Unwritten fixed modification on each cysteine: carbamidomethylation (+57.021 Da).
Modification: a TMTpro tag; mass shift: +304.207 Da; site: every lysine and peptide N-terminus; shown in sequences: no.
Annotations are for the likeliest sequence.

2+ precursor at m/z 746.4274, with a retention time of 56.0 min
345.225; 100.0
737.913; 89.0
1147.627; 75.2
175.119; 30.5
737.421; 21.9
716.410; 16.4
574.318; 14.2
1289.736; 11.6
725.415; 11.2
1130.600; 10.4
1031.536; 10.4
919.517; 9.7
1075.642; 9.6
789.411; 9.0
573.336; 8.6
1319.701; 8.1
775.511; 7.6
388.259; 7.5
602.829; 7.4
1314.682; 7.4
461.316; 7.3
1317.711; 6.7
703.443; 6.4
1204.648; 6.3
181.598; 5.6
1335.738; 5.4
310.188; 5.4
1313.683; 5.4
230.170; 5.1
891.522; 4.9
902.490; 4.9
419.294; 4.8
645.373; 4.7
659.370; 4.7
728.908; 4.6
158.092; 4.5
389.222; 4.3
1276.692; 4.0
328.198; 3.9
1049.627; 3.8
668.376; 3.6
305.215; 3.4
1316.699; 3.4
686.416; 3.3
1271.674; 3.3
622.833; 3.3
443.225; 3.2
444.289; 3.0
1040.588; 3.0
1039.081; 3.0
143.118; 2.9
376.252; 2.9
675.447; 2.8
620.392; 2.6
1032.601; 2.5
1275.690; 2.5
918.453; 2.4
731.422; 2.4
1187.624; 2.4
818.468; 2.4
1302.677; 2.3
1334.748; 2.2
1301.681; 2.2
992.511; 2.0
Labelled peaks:
175.119,y_1
345.225,y_3
573.336,y_5
789.411,y_7
918.453,y_8
1031.536,y_9
461.316,b_1
703.443,b_3
919.517,b_5
1032.601,b_6
1147.627,b_7
574.318,b_7(2+)
1204.648,b_8
602.829,b_8(2+)
659.370,b_9(2+)
158.092,y_1-17
328.198,y_3-17
443.225,y_4-17
686.416,b_3-17
902.490,b_5-17
1130.600,b_7-17
1187.624,b_8-17
675.447,a_3
891.522,a_5
737.421,precursor-18(2+)
737.913,precursor-17(2+)
305.215,intact tag
Best candidate: RLESELDGLR
Match probability: 0.99
Calculated mass: 1490.8377 Da | Error: +1.7 ppm | Share of listed intensity explained: 71% | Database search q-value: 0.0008 | Protein: 3-hydroxyanthranilate 3,4-dioxygenase (Haao, Q78JT3) | Location: 108-117

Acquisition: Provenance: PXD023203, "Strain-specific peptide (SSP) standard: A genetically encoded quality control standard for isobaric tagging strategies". Material from Mus musculus was analysed. Conditions of this sample: material: liver; mixed channels: liver from 8 mouse strains (129S1/SvImJ, A/J, C57BL/6J, CAST/EiJ, NOD/ShiLtJ, NZO/HlLtJ, PWK/PhJ, WSB/EiJ). The protease here was trypsin. Mass spectrometer Orbitrap Eclipse, fragmentation HCD.